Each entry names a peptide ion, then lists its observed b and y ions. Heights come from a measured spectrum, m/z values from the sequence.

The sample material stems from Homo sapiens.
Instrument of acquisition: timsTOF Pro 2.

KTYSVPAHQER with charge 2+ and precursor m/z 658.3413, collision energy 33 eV
579.314 46 b5
737.369 100 y6
923.469 54 y8
1086.533 49 y9
1187.580 62 y10

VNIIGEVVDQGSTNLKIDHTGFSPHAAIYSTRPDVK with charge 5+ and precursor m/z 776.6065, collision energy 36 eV
214.119 77 b2
246.181 73 y2
327.203 65 b3
483.256 100 y8^2
614.362 63 y5
626.351 29 b6
802.442 14 y7
834.452 46 b16^2
844.941 37 y15^2
965.505 28 y8
1050.019 31 y19^2
1067.561 72 b20^2
1067.573 68 b10
1078.589 33 y9
1096.071 81 b21^2
1106.561 13 y20^2
1149.626 14 y10
1220.663 17 y11
1284.172 27 y23^2
1454.775 13 y13
1457.756 13 b28^2

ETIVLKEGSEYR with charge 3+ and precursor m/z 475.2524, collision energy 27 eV
338.182 75 y2
344.182 40 b3
434.712 100 y7^2
491.254 81 y8^2
540.788 32 y9^2
554.257 54 y4
597.330 25 y10^2
611.278 53 y5
647.854 18 y11^2
740.321 56 y6
868.416 49 y7
981.500 52 y8

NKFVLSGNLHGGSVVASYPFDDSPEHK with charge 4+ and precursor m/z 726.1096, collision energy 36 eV
243.145 35 b2
284.172 10 y2
390.214 60 b3
487.714 26 y8^2
489.282 82 b4
510.267 100 y4
536.241 80 y9^2
555.806 25 b10^2
584.317 62 b11^2
597.299 71 y5
602.366 32 b5
612.828 90 b12^2
617.772 11 y10^2
656.344 54 b13^2
689.398 12 b6
705.878 88 b14^2
712.326 10 y6
746.420 11 b7
755.412 64 b15^2
790.931 81 b16^2
827.353 10 y7
834.447 61 b17^2
896.413 26 y17^2
973.547 23 b9
974.421 97 y8
1071.474 60 y9
1224.648 56 b12
1234.537 18 y10
1256.609 24 y24^2
1311.680 10 b13
1321.570 11 y11
1392.607 12 y12

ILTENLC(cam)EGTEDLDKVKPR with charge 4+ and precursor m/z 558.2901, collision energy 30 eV
428.274 65 y7^2
457.266 30 b4
550.309 100 y9^2
571.309 32 b5
627.430 13 y5
629.344 34 y11^2
742.457 77 y6
773.880 51 y13^2
855.541 14 y7

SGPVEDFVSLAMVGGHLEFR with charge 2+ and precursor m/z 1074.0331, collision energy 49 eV
322.187 13 y2
451.230 76 y3
470.225 30 b5
564.314 52 y4
585.251 50 b6
701.373 32 y5
732.320 100 b7
758.394 27 y6
815.416 50 y7
831.388 12 b8
914.484 39 y8
918.420 48 b9
1045.525 26 y9
1102.542 84 b11
1116.562 12 y10
1229.646 15 y11
1316.678 50 y12
1415.746 63 y13
1562.815 30 y14
1583.752 49 b16
1677.842 12 y15

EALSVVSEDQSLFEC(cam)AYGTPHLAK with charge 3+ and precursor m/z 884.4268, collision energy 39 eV
314.171 57 b3
401.203 100 b4
500.271 11 b5
559.277 88 y10^2
565.346 21 y5
599.340 35 b6
623.798 32 y11^2
666.393 42 y6
686.372 43 b7
697.332 24 y12^2
723.415 49 y7
815.415 12 b8
861.419 57 y15^2
886.478 32 y8
918.933 22 y16^2
957.515 35 y9
1026.970 37 y18^2
1058.500 71 b10
1076.504 40 y19^2
1126.039 45 y20^2
1169.555 33 y21^2
1217.565 36 b22^2
1226.097 26 y22^2
1393.657 22 y12

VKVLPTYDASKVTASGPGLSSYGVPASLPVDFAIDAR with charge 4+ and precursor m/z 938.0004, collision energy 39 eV
327.239 43 b3
361.183 60 y3
440.323 27 b4
474.267 11 y4
502.264 57 y9^2
537.376 24 b5
545.304 11 y5
558.806 65 y10^2
638.424 34 b6
686.367 85 y13^2
692.373 47 y6
701.901 42 b13^2
735.901 60 y14^2
737.419 11 b14^2
801.487 52 b7
807.400 83 y7
886.483 78 b18^2
906.468 11 y8
943.025 43 b19^2
986.541 24 b20^2
987.551 57 b9
1003.521 86 y9
1030.057 60 b21^2
1140.099 59 b23^2
1189.634 25 b24^2
1273.679 12 b26^2
1274.158 100 y26^2
1274.674 65 y12
1301.746 35 b12
1317.195 46 b27^2
1371.727 40 y13
1373.737 26 b28^2
1527.817 15 y15
1529.311 62 b31^2